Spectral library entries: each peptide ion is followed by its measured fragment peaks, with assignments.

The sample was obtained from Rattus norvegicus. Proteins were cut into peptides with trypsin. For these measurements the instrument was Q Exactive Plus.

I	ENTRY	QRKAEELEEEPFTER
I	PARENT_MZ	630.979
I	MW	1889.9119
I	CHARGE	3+
130.086=5%|142.110=43%|142.120=4%|
143.117=4%|147.113=9%|170.105=21%|
171.112=4%|175.120=22% (y1)|175.132=3%|
187.144=12%|201.087=5% (int AE)|215.139=11% (int EL-CO)|
217.134=5%|231.097=5% (int TE)|241.082=15% (int EE-H2O)|
243.134=13% (int EL)|258.145=8%|259.092=4% (int EE)|
268.140=3% (b2-NH3)|276.156=4%|304.162=3% (y2)|
325.168=24% (y5(2+))|347.192=9%|362.691=5% (b6-H2O(2+))|
404.212=3%|405.211=12% (y3)|405.729=12%|
406.219=3%|414.240=12%|419.233=11% (b7-H2O(2+))|
419.590=3%|448.238=4%|461.739=4%|
470.254=4%|484.251=3% (b8-NH3(2+))|538.564=3%|
546.286=3%|548.277=5% (b9-H2O(2+))|552.277=17% (y4)|
590.313=9%|596.319=4% (b5-NH3)|612.796=5% (b10-H2O(2+))|
613.338=4% (b5)|624.971=3% (precursor-H2O(3+))|649.331=100% (y5)|
661.318=3% (b11-H2O(2+))|705.338=16%|724.377=3% (b6-H2O)|
725.354=4% (b6-NH3)|742.383=11% (b6)|754.303=4%|
760.365=5% (y6-H2O)|778.370=15% (y6)|785.832=3%|
836.388=3%|855.469=4% (b7)|871.407=3%|
875.451=5%|889.414=4% (y7-H2O)|907.418=27% (y7)|
1018.452=9% (y8-H2O)|1036.455=14% (y8)|1242.576=3% (b10)|
1470.378=3%
Posterior probability: 99%